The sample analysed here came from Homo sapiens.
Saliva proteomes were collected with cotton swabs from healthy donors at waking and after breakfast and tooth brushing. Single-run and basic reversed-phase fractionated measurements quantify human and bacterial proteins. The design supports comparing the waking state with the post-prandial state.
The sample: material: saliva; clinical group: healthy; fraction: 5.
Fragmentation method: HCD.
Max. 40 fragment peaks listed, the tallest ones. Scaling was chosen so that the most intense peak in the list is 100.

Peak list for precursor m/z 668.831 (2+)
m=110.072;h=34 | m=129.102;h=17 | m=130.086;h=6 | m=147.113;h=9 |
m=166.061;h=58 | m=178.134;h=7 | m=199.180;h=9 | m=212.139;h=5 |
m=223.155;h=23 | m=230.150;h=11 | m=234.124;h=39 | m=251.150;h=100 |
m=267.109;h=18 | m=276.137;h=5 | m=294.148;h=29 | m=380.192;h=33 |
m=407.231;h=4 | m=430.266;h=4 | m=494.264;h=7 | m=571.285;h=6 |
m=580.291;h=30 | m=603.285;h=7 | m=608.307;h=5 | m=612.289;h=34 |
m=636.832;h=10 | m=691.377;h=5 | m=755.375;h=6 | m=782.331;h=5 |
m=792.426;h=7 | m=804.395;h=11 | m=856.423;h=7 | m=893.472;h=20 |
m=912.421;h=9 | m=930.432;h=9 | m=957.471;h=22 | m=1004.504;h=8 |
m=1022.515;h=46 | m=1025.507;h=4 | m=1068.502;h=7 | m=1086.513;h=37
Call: IHETTFNSIM(ox)K, probability 0.99
Modifications: oxidation on M10
Elemental formula: C58H93N15O19S
Bond coverage: 10 of 10
Order not fixed by the main ion series: none
Interpreted peaks: 110.072 [immonium H], 129.102 [y1-H2O], 130.086 [y1-NH3], 147.113 [y1], 223.155 [a2], 230.150 [y2-CH4SO], 251.150 [b2], 267.109 [internal HE], 276.137 [y2-H2O], 294.148 [y2], 380.192 [b3], 407.231 [y3], 430.266 [y4-CH4SO], 494.264 [y4], 580.291 [y10-CH4SO++], 603.285 [y10-H2O++], 608.307 [y5], 612.289 [y10++], 636.832 [p-CH4SO++], 691.377 [y6-CH4SO], 755.375 [y6], 792.426 [y7-CH4SO], 856.423 [y7], 893.472 [y8-CH4SO], 912.421 [b8-H2O], 930.432 [b8], 957.471 [y8], 1022.515 [y9-CH4SO], 1025.507 [b9-H2O], 1068.502 [y9-H2O], 1086.513 [y9]